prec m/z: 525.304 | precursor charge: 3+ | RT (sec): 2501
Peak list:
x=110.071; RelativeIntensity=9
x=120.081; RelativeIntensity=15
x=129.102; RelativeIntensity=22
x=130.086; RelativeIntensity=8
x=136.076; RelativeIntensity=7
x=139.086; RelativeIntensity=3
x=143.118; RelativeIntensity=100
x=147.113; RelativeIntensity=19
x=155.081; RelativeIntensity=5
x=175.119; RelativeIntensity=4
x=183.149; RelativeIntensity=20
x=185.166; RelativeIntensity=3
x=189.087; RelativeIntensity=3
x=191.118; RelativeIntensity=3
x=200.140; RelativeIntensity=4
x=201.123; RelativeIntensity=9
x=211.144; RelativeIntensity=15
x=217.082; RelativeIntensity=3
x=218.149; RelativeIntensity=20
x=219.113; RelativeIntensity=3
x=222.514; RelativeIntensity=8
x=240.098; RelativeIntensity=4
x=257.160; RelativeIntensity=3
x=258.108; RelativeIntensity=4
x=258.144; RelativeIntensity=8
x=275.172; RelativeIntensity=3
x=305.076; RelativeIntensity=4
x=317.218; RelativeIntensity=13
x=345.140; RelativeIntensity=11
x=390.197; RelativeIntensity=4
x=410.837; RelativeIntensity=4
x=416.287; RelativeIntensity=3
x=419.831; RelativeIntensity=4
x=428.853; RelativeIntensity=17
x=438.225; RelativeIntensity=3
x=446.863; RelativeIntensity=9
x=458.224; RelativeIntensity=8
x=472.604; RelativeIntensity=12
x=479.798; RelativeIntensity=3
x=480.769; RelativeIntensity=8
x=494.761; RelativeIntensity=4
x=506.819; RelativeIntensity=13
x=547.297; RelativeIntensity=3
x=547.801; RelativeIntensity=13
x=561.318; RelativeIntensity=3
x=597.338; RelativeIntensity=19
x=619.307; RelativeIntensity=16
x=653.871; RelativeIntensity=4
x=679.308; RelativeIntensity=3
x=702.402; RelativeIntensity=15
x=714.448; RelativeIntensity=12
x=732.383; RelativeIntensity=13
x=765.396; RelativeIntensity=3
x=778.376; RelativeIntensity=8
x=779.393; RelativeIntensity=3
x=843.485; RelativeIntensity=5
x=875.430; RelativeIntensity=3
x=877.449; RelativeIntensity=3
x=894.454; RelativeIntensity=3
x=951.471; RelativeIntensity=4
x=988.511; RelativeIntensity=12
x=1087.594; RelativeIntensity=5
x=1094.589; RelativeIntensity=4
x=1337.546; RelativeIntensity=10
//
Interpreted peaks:
| m/z | ion |
|---|---|
| 147.113 | y1+ +K |
| 218.149 | y2+ +A |
| 317.218 | y3+ +V |
| 416.287 | y4+ +V |
| 714.448 | y8+ |
| 843.485 | y9+ +E |
| 1094.589 | y12+ +GGH |
| 547.801 | y12++ |
| 597.338 | y13++ +V |
| 653.871 | y14++ +L |
| 702.402 | y15++ +P |
| 988.511 | b10+ |
| 494.761 | b10++ |
| 129.102 | y1-H2O+ |
| 130.086 | y1-NH3+ |
| 200.140 | y2-H2O+ |
| 201.123 | y2-NH3+ |
| 143.118 | a1+ |
| 183.149 | int(PL-CO) |
| 211.144 | int(PL) |
| 240.098 | int(EGA-H2O) |
| 258.108 | int(EGA) |
| 110.071 | imm H |
Assignment: (+57.02)-LPLVGGHEGAGIVVAK (confidence 85%)
Mods: carbamidomethylation on the N-terminus
Elemental formula: C71H120N20O20
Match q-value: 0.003
From protein: alcohol dehydrogenase (SMACR_02442, A0A8S8ZTK0)
Location: 64-79

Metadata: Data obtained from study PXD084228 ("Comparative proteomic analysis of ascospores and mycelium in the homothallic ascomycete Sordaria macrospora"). The biological source of the sample is Sordaria macrospora. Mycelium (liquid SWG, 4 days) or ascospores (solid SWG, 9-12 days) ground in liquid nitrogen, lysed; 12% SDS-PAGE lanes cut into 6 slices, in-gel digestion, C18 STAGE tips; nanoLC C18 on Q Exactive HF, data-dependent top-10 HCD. Sample details: genotype: wild type; medium: SWG medium. Protease for the digest: trypsin. Note that the data were acquired on Q Exactive HF with HCD fragmentation.